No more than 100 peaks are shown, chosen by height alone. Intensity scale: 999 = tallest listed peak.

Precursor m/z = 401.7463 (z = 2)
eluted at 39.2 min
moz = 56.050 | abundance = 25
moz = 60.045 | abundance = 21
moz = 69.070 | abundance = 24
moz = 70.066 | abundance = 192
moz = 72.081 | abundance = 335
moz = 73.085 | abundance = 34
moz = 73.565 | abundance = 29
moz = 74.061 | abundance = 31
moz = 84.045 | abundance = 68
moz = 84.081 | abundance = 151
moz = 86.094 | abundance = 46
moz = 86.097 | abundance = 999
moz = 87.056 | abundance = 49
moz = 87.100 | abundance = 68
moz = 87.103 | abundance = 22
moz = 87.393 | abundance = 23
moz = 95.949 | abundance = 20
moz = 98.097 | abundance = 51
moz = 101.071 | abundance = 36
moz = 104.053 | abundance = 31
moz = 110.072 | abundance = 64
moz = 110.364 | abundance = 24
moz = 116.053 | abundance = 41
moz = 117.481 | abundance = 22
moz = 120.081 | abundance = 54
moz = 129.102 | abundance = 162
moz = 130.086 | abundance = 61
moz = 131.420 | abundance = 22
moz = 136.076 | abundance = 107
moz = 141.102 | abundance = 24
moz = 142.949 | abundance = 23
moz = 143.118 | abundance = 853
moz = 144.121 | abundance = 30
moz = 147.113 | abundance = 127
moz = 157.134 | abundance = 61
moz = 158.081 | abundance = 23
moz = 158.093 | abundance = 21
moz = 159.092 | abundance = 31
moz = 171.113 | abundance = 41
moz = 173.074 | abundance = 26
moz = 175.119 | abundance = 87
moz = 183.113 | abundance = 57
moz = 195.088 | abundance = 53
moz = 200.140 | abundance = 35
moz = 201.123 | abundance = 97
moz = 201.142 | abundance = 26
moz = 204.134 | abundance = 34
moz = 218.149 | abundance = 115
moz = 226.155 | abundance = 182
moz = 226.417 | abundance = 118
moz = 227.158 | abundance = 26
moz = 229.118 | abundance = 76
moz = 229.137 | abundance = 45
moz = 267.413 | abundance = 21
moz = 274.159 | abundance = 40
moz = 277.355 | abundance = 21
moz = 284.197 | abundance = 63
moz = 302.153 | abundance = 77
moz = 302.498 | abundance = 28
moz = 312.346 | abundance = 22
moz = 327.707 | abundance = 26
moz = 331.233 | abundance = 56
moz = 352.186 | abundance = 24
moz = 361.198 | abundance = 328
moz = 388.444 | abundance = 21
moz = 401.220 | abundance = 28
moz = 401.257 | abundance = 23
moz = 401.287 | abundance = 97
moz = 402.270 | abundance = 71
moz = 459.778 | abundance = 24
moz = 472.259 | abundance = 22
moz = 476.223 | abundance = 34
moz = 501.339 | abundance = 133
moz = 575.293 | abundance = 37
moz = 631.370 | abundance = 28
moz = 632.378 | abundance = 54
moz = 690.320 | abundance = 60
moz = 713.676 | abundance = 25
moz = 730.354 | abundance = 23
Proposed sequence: (+57.02)-LMVALAK - 90%
Chemical formula: C36H67N9O9S | Precursor mass error: -0.2 ppm | Intensity explained: 56% | Backbone bonds with an ion: 5 of 6 | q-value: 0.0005 | Neutral mass: 801.478 Da
Annotated peaks: 86.097 -> Imm-L/I, 143.118 -> a1, 72.081 -> Imm-V, 129.102 -> y1-H2O, 84.081 -> Imm-K-NH3, 501.339 -> y5, 147.113 -> y1, 218.149 -> y2, 201.123 -> y2-NH3, 302.153 -> b2, 87.100 -> Imm-L/I isotope, 284.197 -> internal VAL, 130.086 -> y1-NH3, 331.233 -> y3, 632.378 -> y6, 171.113 -> b1, 274.159 -> a2, 200.140 -> y2-H2O, 73.085 -> Imm-V isotope, 104.053 -> Imm-M, 144.121 -> a1 isotope, 472.259 -> b4

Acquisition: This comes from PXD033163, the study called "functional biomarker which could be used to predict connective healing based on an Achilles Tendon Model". The sample was obtained from Homo sapiens. Conditions of this sample: material: Achilles tendon biopsy; clinical group: acute Achilles tendon rupture; method: C18 nanoLC, Q Exactive HF, data-dependent HCD. Peptides were produced with trypsin as the protease. Fragmentation used: HCD.